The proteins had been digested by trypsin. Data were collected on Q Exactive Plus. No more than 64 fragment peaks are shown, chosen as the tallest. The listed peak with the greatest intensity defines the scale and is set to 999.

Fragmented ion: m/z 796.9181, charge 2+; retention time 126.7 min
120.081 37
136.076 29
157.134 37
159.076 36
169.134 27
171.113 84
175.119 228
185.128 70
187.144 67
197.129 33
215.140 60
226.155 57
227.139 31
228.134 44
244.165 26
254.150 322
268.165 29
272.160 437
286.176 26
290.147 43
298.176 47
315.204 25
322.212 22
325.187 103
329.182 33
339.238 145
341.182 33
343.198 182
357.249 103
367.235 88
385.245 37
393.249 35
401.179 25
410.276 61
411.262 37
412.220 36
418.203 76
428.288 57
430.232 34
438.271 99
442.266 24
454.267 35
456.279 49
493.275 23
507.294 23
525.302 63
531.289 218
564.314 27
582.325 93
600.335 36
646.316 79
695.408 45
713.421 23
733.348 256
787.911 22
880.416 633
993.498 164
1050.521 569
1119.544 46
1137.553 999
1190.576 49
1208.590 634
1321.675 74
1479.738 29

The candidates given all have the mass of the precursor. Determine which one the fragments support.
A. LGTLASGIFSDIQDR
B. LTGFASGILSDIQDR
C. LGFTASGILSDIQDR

LGTLASGIFSDIQDR, candidate A. b and y ions matched: 19 for A, 10 for B and 8 for C.

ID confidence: 99%
Annotated peaks:
- 120.081: imm. F
- 157.134: int. LA-CO
- 159.076: int. GT
- 171.113: b2
- 175.119: y1
- 185.128: int. LA
- 187.144: int. TL-CO
- 197.129: int. TL-H2O
- 215.140: int. TL
- 244.165: a3
- 254.150: b3-H2O
- 268.165: int. TLA-H2O
- 272.160: b3
- 286.176: int. TLA
- 290.147: y2
- 329.182: int. LASG
- 343.198: int. GTLA
- 357.249: a4
- 367.235: b4-H2O
- 385.245: b4
- 401.179: y3-NH3
- 418.203: y3
- 428.288: a5
- 438.271: b5-H2O
- 456.279: b5
- 525.302: b6-H2O
- 531.289: y4
- 582.325: b7-H2O
- 600.335: b7
- 646.316: y5
- 695.408: b8-H2O
- 713.421: b8
- 733.348: y6
- 787.911: precursor-H2O 2+
- 880.416: y7
- 993.498: y8
- 1050.521: y9
- 1119.544: y10-H2O
- 1137.553: y10
- 1190.576: y11-H2O
- 1208.590: y11
- 1321.675: y12
- 1479.738: y14